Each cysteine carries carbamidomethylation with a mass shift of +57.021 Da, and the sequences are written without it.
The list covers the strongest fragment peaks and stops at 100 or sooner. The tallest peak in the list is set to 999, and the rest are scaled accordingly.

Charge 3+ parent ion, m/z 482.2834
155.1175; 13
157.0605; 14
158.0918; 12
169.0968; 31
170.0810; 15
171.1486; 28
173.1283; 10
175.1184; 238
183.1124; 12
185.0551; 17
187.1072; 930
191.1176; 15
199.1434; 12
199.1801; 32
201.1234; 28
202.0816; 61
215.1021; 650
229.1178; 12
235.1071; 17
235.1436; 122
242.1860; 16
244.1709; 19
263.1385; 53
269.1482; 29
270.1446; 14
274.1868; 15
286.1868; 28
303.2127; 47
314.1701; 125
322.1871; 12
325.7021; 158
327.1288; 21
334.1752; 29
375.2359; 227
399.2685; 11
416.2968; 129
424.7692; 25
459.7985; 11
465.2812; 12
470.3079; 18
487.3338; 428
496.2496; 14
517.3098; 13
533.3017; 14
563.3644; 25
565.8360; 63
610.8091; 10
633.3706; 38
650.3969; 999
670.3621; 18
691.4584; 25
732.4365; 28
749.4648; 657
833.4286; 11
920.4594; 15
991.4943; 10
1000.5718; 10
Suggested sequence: SNLPDNLKKLFR
Confidence in the match: 90%
Alternative assignments: none in contention
Mods: none | Elemental formula: C65H109N19O18 | Calculated mass: 1443.8198 Da | Protein match: Cytoplasmic dynein 1 heavy chain 1 (DYNC1H1, Q14204) | Order taken from the database: S1-N2, N6-L7, K9-L10
Assigned peaks: y1 175.1184, y2 322.1871, y4 563.3644, y5 691.4584, y7++ 459.7985, y8++ 517.3098, y9++ 565.8360, b2 202.0816, y1-NH3 158.0918, b2-NH3 185.0551

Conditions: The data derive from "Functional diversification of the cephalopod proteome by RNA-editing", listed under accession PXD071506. Species listed for the study: Homo sapiens and Doryteuthis pealeii. The study examines how extensive ADAR-mediated RNA editing (protein recoding) in the squid Doryteuthis pealeii reshapes the proteome, covering protein abundance, stability, subcellular localization, post-translational modifications and enzyme activity. It uses multi-protease abundance proteomics, phosphoproteomics and solvent-shift assays, with follow-up functional work on edited variants of the E3 ligase MARCHF5. Multi-protease digestion for abundance proteomics, phosphopeptide enrichment, and solvent-shift protein stability assays; LC-MS/MS on an Orbitrap Exploris 480. Digestion: trypsin. Mass spectrometer: Orbitrap Exploris 480. Fragmentation method: HCD.